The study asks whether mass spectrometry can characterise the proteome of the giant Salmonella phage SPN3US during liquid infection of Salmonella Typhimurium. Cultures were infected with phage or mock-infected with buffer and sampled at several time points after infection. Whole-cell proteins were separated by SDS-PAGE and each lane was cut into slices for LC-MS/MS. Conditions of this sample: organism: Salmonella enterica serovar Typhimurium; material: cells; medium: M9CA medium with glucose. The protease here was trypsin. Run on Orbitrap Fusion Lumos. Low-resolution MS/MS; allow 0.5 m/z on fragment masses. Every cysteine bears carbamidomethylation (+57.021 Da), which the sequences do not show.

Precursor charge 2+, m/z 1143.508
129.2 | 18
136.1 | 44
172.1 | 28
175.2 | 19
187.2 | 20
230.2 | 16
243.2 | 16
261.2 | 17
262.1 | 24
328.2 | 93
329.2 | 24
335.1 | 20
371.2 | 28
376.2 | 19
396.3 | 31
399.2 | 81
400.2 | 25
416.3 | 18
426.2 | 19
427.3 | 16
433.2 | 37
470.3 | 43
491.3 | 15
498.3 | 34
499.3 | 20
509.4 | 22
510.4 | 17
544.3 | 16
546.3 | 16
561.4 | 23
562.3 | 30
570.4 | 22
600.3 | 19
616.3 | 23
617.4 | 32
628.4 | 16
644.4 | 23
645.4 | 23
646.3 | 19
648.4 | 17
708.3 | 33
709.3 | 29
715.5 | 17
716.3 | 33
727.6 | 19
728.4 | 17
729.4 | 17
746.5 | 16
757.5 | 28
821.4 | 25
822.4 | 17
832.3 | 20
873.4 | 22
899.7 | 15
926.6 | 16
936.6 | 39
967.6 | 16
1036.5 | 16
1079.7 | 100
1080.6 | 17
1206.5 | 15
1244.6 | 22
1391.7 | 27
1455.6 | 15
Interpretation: GNYPDDAVFTGNVDIM(+15.99)QGNSR
How sure: 99%
Formula: C95H144N28O36S; Theoretical neutral mass: 2285.0019 Da; Matched intensity: 27%; Bonds covered: 12 of 20; Measured neutral mass: 2285.001 Da; Stretches of unproven order: G1-N2, P4-V8, F9-T10, G11-V13
Assigned peaks:
m/z 175.2: y1
m/z 262.1: y2
m/z 376.2: y3
m/z 433.2: y4
m/z 561.4: y5
m/z 708.3: y6
m/z 821.4: y7
m/z 936.6: y8
m/z 1206.5: y11
m/z 172.1: b2
m/z 335.1: b3
m/z 832.3: b8
m/z 416.3: y4-NH3
m/z 544.3: y5-NH3
m/z 967.6: y18-H2O++
m/z 716.3: b7-NH3
m/z 136.1: imm(Y)
m/z 822.4: y7 isotope